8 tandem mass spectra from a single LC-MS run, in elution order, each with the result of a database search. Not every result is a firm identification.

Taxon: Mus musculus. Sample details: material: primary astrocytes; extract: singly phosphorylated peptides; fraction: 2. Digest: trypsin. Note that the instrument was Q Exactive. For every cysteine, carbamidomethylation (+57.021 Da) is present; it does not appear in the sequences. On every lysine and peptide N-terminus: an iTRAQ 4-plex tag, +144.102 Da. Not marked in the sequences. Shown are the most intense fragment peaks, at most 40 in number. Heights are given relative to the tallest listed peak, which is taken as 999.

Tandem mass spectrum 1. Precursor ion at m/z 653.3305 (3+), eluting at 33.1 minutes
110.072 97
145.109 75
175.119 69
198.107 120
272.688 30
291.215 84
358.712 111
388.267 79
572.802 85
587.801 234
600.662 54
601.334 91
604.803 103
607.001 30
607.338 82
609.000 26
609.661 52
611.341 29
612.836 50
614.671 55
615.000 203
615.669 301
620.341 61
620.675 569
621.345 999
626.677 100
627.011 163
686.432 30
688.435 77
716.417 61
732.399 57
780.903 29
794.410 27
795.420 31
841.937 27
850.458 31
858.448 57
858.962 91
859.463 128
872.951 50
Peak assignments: 291.215 (y1 +K), 388.267 (y2 +P), 272.688 (y3++ +R), 716.417 (y5 +GD), 358.712 (y5++), 572.802 (b9-H3PO4++), 620.675 (precursor-H3PO4+++), 145.109 (tag ion)
Proposed peptide: RDS(ph)SGGAKDGDRPK 0.50; alternatively RDSS(ph)GGAKDGDRPK 0.40

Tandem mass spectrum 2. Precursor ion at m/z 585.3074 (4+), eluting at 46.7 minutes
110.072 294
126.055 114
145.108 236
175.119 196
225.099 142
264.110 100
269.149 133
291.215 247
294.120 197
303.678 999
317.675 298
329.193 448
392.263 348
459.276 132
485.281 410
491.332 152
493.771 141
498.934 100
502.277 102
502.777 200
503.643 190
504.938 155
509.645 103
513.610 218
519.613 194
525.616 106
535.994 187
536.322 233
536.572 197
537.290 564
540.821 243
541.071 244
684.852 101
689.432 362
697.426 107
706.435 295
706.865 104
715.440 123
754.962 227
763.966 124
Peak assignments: 291.215 (y1 +K), 392.263 (y2 +T), 491.332 (y3 +V), 689.432 (y5 +PT), 706.435 (y10-H3PO4++), 754.962 (y11-H3PO4++), 537.290 (b4-H3PO4), 269.149 (b4-H3PO4++), 317.675 (b5-H3PO4++), 110.072 (Imm-H), 145.108 (tag ion)
Proposed peptide: VSHS(ph)PPPKQRS(ph)PTVTK 0.70; alternatively VS(ph)HSPPPKQRS(ph)PTVTK 0.20

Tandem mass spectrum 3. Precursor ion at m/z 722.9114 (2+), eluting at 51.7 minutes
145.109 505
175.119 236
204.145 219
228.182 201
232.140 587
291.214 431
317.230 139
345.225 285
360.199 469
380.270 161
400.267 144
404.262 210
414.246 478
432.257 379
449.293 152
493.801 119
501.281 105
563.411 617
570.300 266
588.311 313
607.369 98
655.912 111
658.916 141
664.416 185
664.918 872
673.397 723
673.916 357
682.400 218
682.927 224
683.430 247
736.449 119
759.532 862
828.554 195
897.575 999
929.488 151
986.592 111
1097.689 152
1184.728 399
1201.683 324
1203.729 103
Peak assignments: 291.214 (y1 +K), 563.411 (y2 +K), 759.532 (y4 +PV), 380.270 (y4++), 232.140 (b1 +S), 345.225 (b2 +L), 432.257 (b3 +S), 828.554 (y5-H3PO4), 414.246 (b3-H2O), 501.281 (b4-H2O), 588.311 (b5-H3PO4), 204.145 (a1), 317.230 (a2), 404.262 (a3), 673.916 (precursor-H3PO4++), 145.109 (tag ion)
Proposed peptide: SLSSS(ph)PVKK 0.95

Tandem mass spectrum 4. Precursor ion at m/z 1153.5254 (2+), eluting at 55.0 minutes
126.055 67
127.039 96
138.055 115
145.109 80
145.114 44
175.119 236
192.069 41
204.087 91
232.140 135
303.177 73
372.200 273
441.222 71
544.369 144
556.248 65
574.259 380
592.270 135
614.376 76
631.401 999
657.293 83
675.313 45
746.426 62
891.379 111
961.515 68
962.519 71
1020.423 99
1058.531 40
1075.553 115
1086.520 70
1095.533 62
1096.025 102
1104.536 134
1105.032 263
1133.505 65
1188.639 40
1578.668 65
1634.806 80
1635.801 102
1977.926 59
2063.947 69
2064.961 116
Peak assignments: 175.119 (y1 +R), 544.369 (y3 +PK), 631.401 (y4 +S), 746.426 (y5 +D), 961.515 (y7 +SQ), 1075.553 (y8 +N), 1188.639 (y9 +L), 1634.806 (y13), 232.140 (b1 +S), 303.177 (b2 +A), 614.376 (y4-NH3), 1058.531 (y8-NH3), 372.200 (b3-H3PO4), 574.259 (b5-H3PO4), 675.313 (b6-H3PO4), 891.379 (b8-H3PO4), 1020.423 (b9-H3PO4), 1133.505 (b10-H3PO4), 1104.536 (precursor-H3PO4++), 145.109 (tag ion), 962.519 (y7 isotope), 1105.032 (precursor-H3PO4++ isotope), 1635.801 (y13 isotope)
Proposed peptide: SAS(ph)SDTSEELNSQDSPKR 0.50; alternatively SASSDT(ph)SEELNSQDSPKR 0.20; alternatively SASSDTS(ph)EELNSQDSPKR 0.15; alternatively SASS(ph)DTSEELNSQDSPKR 0.15

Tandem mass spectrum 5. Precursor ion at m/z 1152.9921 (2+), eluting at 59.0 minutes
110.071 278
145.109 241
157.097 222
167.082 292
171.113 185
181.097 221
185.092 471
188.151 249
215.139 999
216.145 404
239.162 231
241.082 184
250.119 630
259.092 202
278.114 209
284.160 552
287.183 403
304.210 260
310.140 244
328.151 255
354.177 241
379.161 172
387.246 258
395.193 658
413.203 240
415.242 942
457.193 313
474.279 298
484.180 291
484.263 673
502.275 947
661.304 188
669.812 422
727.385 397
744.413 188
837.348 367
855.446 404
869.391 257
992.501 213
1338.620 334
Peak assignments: 215.139 (y2 +PV), 216.145 (b1 +A), 287.183 (b2 +A), 415.242 (b3 +Q), 502.275 (b4 +S), 727.385 (b6 +PQ), 855.446 (b7 +Q), 992.501 (b8 +H), 1338.620 (b12), 669.812 (b12++), 284.160 (y3-H3PO4), 413.203 (y4-H3PO4), 869.391 (y8-H3PO4), 484.263 (b4-H2O), 661.304 (b12-NH3++), 188.151 (a1), 387.246 (a3), 474.279 (a4), 157.097 (SP-CO internal), 167.082 (SP-H2O internal), 185.092 (SP internal), 241.082 (EE-H2O internal), 259.092 (EE internal), 310.140 (PTE-H2O internal), 328.151 (PTE internal), 354.177 (PQQ internal), 457.193 (PTEE internal), 110.071 (Imm-H), 145.109 (tag ion)
Proposed peptide: AAQSPQQHSSGDPTEEES(ph)PV 0.95

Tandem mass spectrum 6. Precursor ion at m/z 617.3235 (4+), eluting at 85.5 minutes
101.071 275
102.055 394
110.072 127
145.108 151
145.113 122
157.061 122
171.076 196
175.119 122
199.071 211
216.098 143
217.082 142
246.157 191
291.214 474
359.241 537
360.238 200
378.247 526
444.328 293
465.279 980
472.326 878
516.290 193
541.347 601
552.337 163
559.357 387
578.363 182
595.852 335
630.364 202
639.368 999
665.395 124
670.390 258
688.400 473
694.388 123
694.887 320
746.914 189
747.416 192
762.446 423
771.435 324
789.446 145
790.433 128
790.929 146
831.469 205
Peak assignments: 291.214 (y1 +K), 378.247 (y2 +S), 465.279 (y3 +S), 578.363 (y4 +L), 665.395 (y5 +S), 762.446 (y6 +P), 246.157 (b1 +T), 359.241 (b2 +L), 472.326 (b3 +L), 559.357 (b4 +S), 688.400 (b5 +E), 789.446 (b6 +T), 360.238 (y2-H2O), 831.469 (y7-H3PO4), 552.337 (y8-H3PO4++), 595.852 (y9-H3PO4++), 639.368 (y10-H3PO4++), 746.914 (y12-H3PO4++), 790.433 (y13-H3PO4++), 541.347 (b4-H2O), 670.390 (b5-H2O), 771.435 (b6-H2O), 444.328 (a3), 199.071 (SE-H2O internal), 216.098 (SQ internal), 217.082 (SE internal), 101.071 (Imm-Q), 102.055 (Imm-E), 145.108 (tag ion), 747.416 (y12-H3PO4++ isotope), 790.929 (y13-H3PO4++ isotope)
Proposed peptide: TLLSETSSQSSKS(ph)PSLSSK 0.98

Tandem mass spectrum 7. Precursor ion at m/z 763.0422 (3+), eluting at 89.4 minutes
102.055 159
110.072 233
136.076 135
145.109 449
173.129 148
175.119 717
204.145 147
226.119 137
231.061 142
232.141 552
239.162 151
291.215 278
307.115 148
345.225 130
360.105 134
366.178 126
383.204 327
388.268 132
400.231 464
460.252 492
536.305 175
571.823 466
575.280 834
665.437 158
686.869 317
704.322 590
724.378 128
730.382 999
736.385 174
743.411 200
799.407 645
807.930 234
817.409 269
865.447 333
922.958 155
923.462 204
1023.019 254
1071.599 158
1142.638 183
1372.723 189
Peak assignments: 175.119 (y1 +R), 400.231 (y3 +PQ), 730.382 (y7), 232.141 (b1 +S), 345.225 (b2 +I), 460.252 (b3 +D), 575.280 (b4 +D), 704.322 (b5 +E), 817.409 (b6 +I), 383.204 (y3-NH3), 1071.599 (y9-H3PO4), 536.305 (y9-H3PO4++), 1142.638 (y10-H3PO4), 571.823 (y10-H3PO4++), 743.411 (y13-H3PO4++), 807.930 (y14-H3PO4++), 865.447 (y15-H3PO4++), 922.958 (y16-H3PO4++), 1372.723 (b10-H2O), 686.869 (b10-H2O++), 204.145 (a1), 226.119 (PQ internal), 231.061 (DD internal), 360.105 (DDE internal), 102.055 (Imm-E), 145.109 (tag ion), 923.462 (y16-H3PO4++ isotope)
Proposed peptide: SIDDEITEAKS(ph)GTATPQR 0.65; alternatively SIDDEITEAKSGTAT(ph)PQR 0.30; alternatively SIDDEITEAKSGT(ph)ATPQR 0.05

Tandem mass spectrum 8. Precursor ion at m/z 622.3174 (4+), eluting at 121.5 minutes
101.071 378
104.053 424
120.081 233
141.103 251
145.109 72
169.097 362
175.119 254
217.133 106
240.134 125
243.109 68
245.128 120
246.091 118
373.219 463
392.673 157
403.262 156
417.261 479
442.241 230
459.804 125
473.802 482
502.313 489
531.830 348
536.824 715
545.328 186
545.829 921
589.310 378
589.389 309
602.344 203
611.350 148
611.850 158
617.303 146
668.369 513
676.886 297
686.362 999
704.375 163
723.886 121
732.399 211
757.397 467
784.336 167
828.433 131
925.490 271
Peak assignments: 175.119 (y1 +R), 373.219 (y3 +PT), 784.336 (y6 +PFS(ph)), 392.673 (y6++), 589.389 (b3 +TAK), 417.261 (b5++ +PF), 473.802 (b6++ +L), 502.313 (b7++ +G), 545.829 (b8++ +S), 611.350 (b9++ +M), 668.369 (b10++ +N), 732.399 (b11++ +Q), 442.241 (y4-H3PO4), 589.310 (y5-H3PO4), 686.362 (y6-H3PO4), 757.397 (y7-H3PO4), 828.433 (y8-H3PO4), 925.490 (y9-H3PO4), 536.824 (b8-H2O++), 602.344 (b9-H2O++), 723.886 (b11-NH3++), 141.103 (PA-CO internal), 169.097 (PA internal), 217.133 (PF-CO internal), 240.134 (PAA internal), 243.109 (NQ internal), 245.128 (PF internal), 246.091 (MN internal), 101.071 (Imm-Q), 104.053 (Imm-M), 120.081 (Imm-F), 145.109 (tag ion), 611.850 (b9++ isotope)
Proposed peptide: TAKPFLGSMNQPAAPFS(ph)PTR 0.99